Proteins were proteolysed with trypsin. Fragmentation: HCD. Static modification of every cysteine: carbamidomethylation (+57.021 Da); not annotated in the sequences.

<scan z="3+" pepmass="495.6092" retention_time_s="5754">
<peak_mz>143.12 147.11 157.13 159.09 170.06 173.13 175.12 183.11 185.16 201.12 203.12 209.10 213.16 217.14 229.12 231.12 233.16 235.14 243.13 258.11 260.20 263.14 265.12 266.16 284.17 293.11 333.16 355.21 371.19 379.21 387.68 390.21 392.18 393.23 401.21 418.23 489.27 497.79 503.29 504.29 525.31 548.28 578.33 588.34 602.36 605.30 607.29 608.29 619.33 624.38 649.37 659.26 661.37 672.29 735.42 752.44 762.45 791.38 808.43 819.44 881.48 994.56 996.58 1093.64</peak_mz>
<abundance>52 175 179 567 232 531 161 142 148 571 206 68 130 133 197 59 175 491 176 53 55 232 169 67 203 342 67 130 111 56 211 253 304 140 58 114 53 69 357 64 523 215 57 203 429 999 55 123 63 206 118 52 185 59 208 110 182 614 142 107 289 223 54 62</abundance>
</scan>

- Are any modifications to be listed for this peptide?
  No.

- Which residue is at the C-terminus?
  Residue: lysine (K).

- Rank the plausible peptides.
  VYEVLEQVGLAHK
How sure: 0.99

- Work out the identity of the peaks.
  147.11 = y1; 235.14 = a2; 263.14 = b2; 266.16 = y2-H2O; 284.17 = y2; 355.21 = y3; 371.19 = internal LEQ; 379.21 = internal GLAH; 392.18 = b3; 489.27 = y9-NH3(2+); 497.79 = y9(2+); 525.31 = y5; 624.38 = y6; 735.42 = y7-NH3; 752.44 = y7; 881.48 = y8; 994.56 = y9; 1093.64 = y10